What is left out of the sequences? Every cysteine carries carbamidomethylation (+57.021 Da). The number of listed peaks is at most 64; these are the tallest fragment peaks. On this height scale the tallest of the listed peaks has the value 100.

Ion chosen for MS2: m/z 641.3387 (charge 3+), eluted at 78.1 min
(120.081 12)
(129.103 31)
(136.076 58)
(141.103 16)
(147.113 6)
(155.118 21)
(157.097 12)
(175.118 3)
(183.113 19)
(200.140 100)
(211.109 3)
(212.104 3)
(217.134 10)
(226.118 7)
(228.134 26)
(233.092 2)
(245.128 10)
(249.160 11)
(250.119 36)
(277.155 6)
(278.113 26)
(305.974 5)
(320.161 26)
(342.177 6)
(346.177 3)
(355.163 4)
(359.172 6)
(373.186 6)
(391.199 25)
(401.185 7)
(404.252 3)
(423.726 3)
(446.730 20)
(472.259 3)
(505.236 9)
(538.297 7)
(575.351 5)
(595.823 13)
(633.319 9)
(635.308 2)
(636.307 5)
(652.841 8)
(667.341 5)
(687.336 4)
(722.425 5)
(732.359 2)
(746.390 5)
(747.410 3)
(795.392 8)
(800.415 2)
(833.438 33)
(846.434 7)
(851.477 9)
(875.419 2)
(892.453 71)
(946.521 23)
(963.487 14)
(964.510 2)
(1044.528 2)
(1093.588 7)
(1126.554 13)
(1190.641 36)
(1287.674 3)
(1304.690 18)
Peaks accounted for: 147.113: y1, 404.252: y3, 633.319: y5, 833.438: y7, 946.521: y8, 1093.588: y9, 1190.641: y10, 595.823: y10²⁺, 1304.690: y11, 652.841: y11²⁺, 228.134: b2, 342.177: b3, 505.236: b4, 129.103: y1-H2O, 538.297: y9-H2O²⁺, 211.109: b2-NH3, 200.140: a2, 212.104: int. NP, 217.134: int. PF-CO, 245.128: int. PF, 249.160: int. YI-CO, 250.119: int. NY-CO, 277.155: int. YI, 278.113: int. NY, 359.172: int. NPF, 391.199: int. INY, 472.259: int. INPF, 120.081: immonium F, 136.076: immonium Y
Candidate sequences: {"NINYINPFISLNDKEK": "99%"}
Modifications: none; Elemental formula: C87H136N22O27; Calculated monoisotopic mass: 1920.9945 Da; Error: -0.1 ppm; Explained intensity: 63%; Bond coverage: 11 of 15; Taxon: Clostridioides difficile; Residues whose order the peaks leave open: N1-I2, S10-L11, N12-D13, K14-E15

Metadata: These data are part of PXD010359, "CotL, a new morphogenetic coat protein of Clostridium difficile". The analysed material came from Clostridioides difficile 630. Protease used: trypsin. Instrument: Q Exactive HF; fragmentation: HCD.